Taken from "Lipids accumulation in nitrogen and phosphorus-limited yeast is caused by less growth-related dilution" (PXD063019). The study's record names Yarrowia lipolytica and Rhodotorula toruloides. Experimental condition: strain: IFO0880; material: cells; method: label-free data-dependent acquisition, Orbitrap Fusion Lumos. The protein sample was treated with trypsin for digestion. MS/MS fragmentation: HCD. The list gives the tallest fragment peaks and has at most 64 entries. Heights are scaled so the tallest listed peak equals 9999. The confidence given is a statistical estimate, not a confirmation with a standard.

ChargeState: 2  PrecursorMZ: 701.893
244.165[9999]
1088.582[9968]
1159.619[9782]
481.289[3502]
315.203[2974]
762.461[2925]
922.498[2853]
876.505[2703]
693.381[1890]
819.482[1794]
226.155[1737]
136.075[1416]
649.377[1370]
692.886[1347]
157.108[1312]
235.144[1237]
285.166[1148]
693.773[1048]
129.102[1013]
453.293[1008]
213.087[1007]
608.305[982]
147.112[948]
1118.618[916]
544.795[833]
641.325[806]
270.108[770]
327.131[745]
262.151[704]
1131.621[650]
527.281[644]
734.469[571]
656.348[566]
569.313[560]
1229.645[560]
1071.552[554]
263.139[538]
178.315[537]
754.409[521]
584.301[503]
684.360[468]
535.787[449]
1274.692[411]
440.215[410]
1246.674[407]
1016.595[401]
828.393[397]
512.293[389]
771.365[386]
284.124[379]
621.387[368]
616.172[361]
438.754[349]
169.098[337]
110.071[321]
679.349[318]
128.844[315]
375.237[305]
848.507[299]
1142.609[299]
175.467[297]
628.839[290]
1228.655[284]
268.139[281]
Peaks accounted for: y1 +K = 147.112 | y2 +P = 244.165 | y3 +A = 315.203 | y5 +PD = 527.281 | y6 +G = 584.301 | y7 +G = 641.325 | y8 +L = 754.409 | y10 +PA = 922.498 | y12 +PV = 1118.618 | y13 +Q = 1246.674 | b2 +RQ = 285.166 | b4 +PV = 481.289 | b6 +PA = 649.377 | b7 +L = 762.461 | b8 +G = 819.482 | b9 +G = 876.505 | b9^2+ = 438.754 | b11 +PD = 1088.582 | b11^2+ = 544.795 | b12 +A = 1159.619 | b13^2+ +P = 628.839 | y1-H2O = 129.102 | y2-H2O = 226.155 | y13-H2O = 1228.655 | y13-NH3 = 1229.645 | b2-NH3 = 268.139 | b11-NH3 = 1071.552 | b11-H2O^2+ = 535.787 | a4 = 453.293 | a6 = 621.387 | a7 = 734.469 | a9 = 848.507 | a12 = 1131.621 | parent-H2O^2+ = 692.886 | parent-NH3^2+ = 693.381 | internal PA = 169.098 | internal PD = 213.087 | internal GPD = 270.108 | internal PDA = 284.124 | internal GGPD = 327.131
Top hit: RQPVPALGGPDAPK
Match probability: 0.99
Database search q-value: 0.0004 | Protein: Putative Zuotin (FGENESH: predicted gene_12.236, A0A0K3CP08) | Residues: 212-225 | Protein's organism: Rhodotorula toruloides | Order not fixed by the main ion series: P3-V4, P5-A6, P10-D11